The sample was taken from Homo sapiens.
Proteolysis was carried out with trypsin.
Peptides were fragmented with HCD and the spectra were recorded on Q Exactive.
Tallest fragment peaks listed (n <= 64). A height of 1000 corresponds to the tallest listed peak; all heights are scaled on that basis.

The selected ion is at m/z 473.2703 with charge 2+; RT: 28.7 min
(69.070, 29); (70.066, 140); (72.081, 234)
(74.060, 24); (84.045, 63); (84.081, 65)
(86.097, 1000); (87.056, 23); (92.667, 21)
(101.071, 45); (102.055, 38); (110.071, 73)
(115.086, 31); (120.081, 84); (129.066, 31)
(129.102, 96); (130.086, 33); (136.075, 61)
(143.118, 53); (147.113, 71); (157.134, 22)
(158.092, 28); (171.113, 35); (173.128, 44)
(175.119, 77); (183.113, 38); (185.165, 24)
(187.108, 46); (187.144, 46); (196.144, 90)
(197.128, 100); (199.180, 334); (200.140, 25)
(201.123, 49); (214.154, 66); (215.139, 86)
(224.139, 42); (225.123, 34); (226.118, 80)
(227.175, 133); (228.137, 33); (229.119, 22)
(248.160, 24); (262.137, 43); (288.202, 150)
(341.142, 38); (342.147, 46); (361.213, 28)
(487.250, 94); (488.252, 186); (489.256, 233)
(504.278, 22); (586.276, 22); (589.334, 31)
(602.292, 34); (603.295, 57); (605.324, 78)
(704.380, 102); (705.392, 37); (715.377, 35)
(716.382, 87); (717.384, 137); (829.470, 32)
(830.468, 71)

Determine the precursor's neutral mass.
The m/z less the proton mass (1.00728), all multiplied by 2, is 944.526 Da.

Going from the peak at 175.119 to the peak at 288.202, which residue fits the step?
The observed gap, 113.083, agrees with the residue mass of leucine or isoleucine (L/I), 113.084.

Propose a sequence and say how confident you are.
QIVTTDLR
Assignment confidence: confident

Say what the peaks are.
175.119,y1
288.202,y2
504.278,y4
605.324,y5
158.092,y1-NH3
487.250,y4-NH3
224.139,b2-H2O
225.123,b2-NH3
101.071,a1
214.154,a2
72.081,immonium V
74.060,immonium T
84.045,immonium Q-NH3
86.097,immonium L/I

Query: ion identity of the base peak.
m/z 86.097 is assigned as immonium L/I, that is, the immonium ion of leucine or isoleucine.